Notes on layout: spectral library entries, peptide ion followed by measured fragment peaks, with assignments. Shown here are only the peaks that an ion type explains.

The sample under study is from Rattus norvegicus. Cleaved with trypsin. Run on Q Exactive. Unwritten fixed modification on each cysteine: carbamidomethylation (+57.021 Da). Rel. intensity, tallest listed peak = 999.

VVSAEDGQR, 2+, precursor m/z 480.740
158.092 145 y1-NH3
171.149 663 a2
175.119 668 y1
199.143 205 b2
360.197 287 y3
475.232 125 y4
486.262 537 b5
604.273 166 y5
675.295 118 y6
762.345 999 y7
Estimated confidence: near certain, 99%

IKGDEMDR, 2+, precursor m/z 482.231
158.092 38 y1-NH3
173.054 21 internal-GD
175.118 276 y1
186.124 28 internal-KG
199.107 29 b4-NH3²⁺
242.185 31 b2
273.120 34 y2-NH3
302.096 33 internal-GDE
404.157 20 y3-NH3
417.174 75 y7-NH3²⁺
421.186 71 y3
425.693 178 y7²⁺
550.231 198 y4
665.253 60 y5
705.246 32 y6-NH3
722.281 999 y6
850.379 137 y7
Estimated confidence: near certain, 99%

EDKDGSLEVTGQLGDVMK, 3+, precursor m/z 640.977
129.103 546 y1-H2O
130.087 206 y1-NH3
147.113 491 y1
159.076 210 internal-TG
173.128 220 internal-SL-CO
186.086 243 internal-GQ
201.123 409 internal-SL
272.125 300 internal-GDV
278.152 479 y2
287.134 298 internal-TGQ
312.154 330 internal-SLE-H2O
330.164 307 internal-SLE
377.225 315 y3
470.190 206 b4-H2O
549.266 941 y5
614.244 202 b6-H2O
662.351 817 y6
727.316 344 b7-H2O
745.342 205 b7
773.393 246 y7-NH3
847.422 999 y8
856.362 371 b8-H2O
874.379 619 b8
948.489 851 y9
1047.559 208 y10
Estimated confidence: near certain, 99%

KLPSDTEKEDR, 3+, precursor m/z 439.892
175.118 901 y1
224.176 198 b2-H2O
290.144 474 y2
300.119 398 internal-PSD
419.186 326 y3
490.222 209 y8²⁺
538.745 800 y9²⁺
547.281 549 y4
676.328 350 y5
892.405 472 y7
961.423 178 y8-H2O
979.429 999 y8
Estimated confidence: near certain, 99%